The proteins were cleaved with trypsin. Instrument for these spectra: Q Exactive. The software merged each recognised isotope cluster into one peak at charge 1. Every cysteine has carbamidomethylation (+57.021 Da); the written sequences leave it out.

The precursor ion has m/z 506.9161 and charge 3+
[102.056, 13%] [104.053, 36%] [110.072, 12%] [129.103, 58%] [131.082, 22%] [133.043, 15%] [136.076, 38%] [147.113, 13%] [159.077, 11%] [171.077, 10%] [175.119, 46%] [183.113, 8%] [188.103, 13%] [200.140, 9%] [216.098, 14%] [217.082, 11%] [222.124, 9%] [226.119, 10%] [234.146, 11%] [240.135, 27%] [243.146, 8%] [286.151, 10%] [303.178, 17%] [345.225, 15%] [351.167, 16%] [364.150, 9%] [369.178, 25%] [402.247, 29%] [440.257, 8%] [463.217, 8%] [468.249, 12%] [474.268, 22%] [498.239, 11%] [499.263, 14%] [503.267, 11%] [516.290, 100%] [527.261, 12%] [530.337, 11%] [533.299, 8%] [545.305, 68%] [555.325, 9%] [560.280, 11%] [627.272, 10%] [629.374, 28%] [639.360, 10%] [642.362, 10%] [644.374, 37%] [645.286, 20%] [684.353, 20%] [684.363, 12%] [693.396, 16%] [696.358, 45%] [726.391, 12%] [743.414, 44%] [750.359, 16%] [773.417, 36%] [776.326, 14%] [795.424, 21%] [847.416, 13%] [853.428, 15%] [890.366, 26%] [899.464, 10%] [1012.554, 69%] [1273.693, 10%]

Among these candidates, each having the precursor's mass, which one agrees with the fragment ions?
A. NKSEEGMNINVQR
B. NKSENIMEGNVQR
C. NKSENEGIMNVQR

A fits best. Count of matched b and y ions: 10 for A, 5 for B and 5 for C.

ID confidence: 0.98
Identified fragments: Imm-E 102.056, Imm-M 104.053, y_1 175.119, b_2-NH3 226.119, b_2 243.146, y_2-NH3 286.151, y_2 303.178, y_3 402.247, y_4-NH3 499.263, y_4 516.290, b_6-H2O 627.272, y_5 629.374, b_6 645.286, y_6-NH3 726.391, y_6 743.414, b_7 776.326, b_8 890.366